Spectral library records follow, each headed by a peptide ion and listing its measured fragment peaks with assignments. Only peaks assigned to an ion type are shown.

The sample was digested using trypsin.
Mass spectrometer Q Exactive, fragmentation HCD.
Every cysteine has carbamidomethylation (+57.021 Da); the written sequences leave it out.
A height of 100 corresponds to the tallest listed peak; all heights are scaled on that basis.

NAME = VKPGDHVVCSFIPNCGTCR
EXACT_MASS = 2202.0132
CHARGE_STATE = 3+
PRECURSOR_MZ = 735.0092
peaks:
120.081|2[Imm-F] 175.119|1[y1] 212.104|2[internal PN] 228.172|7[b2] 407.168|5[internal PGDH] 424.163|3[y7-17^2]
432.678|29[y7^2] 489.221|1[y8^2] 496.755|2[b9^2] 506.237|9[internal PGDHV] 531.262|1[b10-18^2] 540.272|2[b10^2]
604.803|4[b11-18^2] 605.308|8[internal PGDHVV] 613.806|7[b11^2] 653.254|6[y5] 670.344|5[b12^2] 733.401|1[b7]
767.295|8[y6] 847.326|4[y7-17] 864.349|100[y7] 977.433|7[y8] 988.429|10[y17^2] 1079.539|2[b10]
1124.505|1[y9] 1211.544|2[y10] 1226.607|7[b11] 1339.690|8[b12] 1470.641|4[y12]
How sure: confident

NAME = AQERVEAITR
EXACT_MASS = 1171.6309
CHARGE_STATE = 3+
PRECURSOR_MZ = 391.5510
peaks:
175.119|41[y1] 183.077|20[b2-17] 276.167|17[y2] 422.751|16[y7^2] 487.275|100[y8^2] 542.792|74[y9-17^2]
551.304|33[y9^2]
How sure: confident

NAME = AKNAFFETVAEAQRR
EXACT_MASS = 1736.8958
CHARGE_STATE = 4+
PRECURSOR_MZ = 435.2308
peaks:
120.081|74[Imm-F] 173.129|17[internal TV-28] 175.119|12[y1] 186.088|2[internal NA] 200.139|13[b2] 201.124|5[internal TV]
244.137|7[y6^3] 249.123|6[internal FE-28] 265.661|14[y4^2] 277.118|6[internal FE] 330.182|7[y5^2] 333.155|11[internal NAF]
365.701|52[y6^2] 385.220|8[b4] 415.235|34[y7^2] 442.252|2[y3-17] 456.754|5[y8-18^2] 461.251|2[internal KNAF]
465.759|100[y8^2] 513.289|8[y4-17] 521.275|47[y9-18^2] 530.280|74[y9^2] 532.286|18[b5] 594.809|20[y10-18^2]
603.815|34[y10^2] 642.329|8[y5-17] 659.357|3[y5] 668.336|5[y11-18^2] 679.356|8[b6] 713.370|24[y6-17]
730.393|2[y6]
How sure: confident

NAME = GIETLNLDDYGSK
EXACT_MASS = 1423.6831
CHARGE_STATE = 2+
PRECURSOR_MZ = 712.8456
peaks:
129.102|15[y1-18] 136.076|51[Imm-Y] 143.118|90[a2] 147.113|6[y1] 171.113|53[b2] 187.144|8[internal TL-28]
215.139|20[internal TL] 228.135|14[internal LN] 234.143|13[y2] 291.166|21[y3] 300.156|15[b3] 383.192|21[b4-18]
401.204|17[b4] 454.230|46[y4] 569.254|23[y5] 684.285|45[y6] 797.372|40[y7] 894.382|12[y8-17]
911.414|100[y8] 1024.501|35[y9] 1125.542|45[y10] 1236.583|7[y11-18] 1237.567|8[y11-17] 1254.586|17[y11]
How sure: confident

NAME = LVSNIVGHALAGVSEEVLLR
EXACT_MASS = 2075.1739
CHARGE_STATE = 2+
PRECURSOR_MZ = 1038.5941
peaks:
175.119|14[y1] 185.165|10[a2] 202.083|8[internal SN] 213.160|11[b2] 288.203|6[y2] 315.166|12[internal SNI]
396.224|10[b4-18] 401.285|6[y3] 414.236|22[b4] 499.323|11[a5] 500.361|12[y4] 510.295|13[b5-17]
527.318|29[b5] 609.358|7[b6-17] 626.386|7[b6] 629.398|9[y5] 697.395|13[y13^2] 725.907|7[y14^2]
775.445|15[y15^2] 820.473|21[b8] 845.471|26[y7] 874.485|4[b9-17] 891.514|33[b9] 932.520|20[y18^2]
944.539|8[y8] 1001.565|57[y9] 1004.595|22[b10] 1029.586|15[precursor-18^2] 1030.091|24[precursor-17^2] 1072.598|64[y10]
1075.624|18[b11] 1132.655|3[b12] 1185.689|60[y11] 1231.718|10[b13] 1256.721|76[y12] 1393.780|39[y13]
1450.802|100[y14] 1549.866|42[y15] 1576.835|3[b16]
How sure: confident

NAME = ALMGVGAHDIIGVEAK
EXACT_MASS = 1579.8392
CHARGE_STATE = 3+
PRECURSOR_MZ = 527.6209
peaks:
102.055|10[Imm-E] 104.053|34[Imm-M] 129.102|55[y1-18] 130.086|20[y1-17] 143.118|17[internal IG-28] 147.113|34[y1]
157.133|100[a2] 171.112|9[internal IG] 185.128|38[b2] 200.139|13[y2-18] 218.149|41[y2] 286.140|9[internal GVE]
329.181|15[y3-18] 347.192|11[y3] 503.283|15[y5] 555.301|16[y11^2] 633.345|20[y13^2] 698.864|17[y14^2]
844.479|19[y8] 981.533|12[y9] 1109.591|14[y11]
How sure: confident